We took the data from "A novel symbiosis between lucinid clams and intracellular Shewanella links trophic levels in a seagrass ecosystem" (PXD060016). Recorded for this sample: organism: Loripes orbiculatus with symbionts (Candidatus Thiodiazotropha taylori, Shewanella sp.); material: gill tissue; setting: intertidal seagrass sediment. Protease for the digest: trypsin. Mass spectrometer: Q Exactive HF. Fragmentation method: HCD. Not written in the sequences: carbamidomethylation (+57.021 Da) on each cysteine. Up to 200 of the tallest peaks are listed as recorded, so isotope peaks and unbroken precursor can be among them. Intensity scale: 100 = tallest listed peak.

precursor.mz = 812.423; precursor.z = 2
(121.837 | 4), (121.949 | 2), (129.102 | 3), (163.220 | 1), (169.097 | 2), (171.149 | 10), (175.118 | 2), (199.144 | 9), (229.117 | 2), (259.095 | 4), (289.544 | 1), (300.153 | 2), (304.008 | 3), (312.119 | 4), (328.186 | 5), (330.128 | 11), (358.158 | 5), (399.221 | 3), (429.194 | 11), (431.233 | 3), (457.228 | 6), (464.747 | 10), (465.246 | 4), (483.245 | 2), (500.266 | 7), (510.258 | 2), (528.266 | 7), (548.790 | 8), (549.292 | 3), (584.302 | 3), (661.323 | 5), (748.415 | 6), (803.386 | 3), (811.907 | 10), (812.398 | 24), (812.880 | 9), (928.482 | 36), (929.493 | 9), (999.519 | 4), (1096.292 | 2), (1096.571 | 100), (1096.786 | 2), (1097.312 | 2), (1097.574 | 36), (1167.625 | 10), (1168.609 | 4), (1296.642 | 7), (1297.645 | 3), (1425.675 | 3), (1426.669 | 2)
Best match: VVEEAPAPGITEQQR
Probability: 99%
Modified residues: none
Chemical formula: C69H114N20O25
Calculated mass: 1622.8264 Da
Share of listed intensity explained: 79%
Source protein: Biotin carboxylase (accC, A0A944QTD8)
Observed mass: 1622.831 Da
Order not shown by the fragments: P8-I10, T11-E12
Annotation:
175.12 y1
431.23 y3
661.32 y5
928.48 y8
464.75 y8^2+
999.52 y9
500.27 y9^2+
1096.57 y10
548.79 y10^2+
1167.63 y11
584.30 y11^2+
1296.64 y12
1425.68 y13
199.14 b2
328.19 b3
457.23 b4
528.27 b5
510.26 b5-H2O
171.15 a2
169.10 int. AP
229.12 int. VE
312.12 int. EEA-H2O
330.13 int. EEA
358.16 int. VEE
429.19 int. VEEA
465.25 y8^2+ isotope
549.29 y10^2+ isotope
929.49 y8 isotope
1097.57 y10 isotope
1297.65 y12 isotope
1426.67 y13 isotope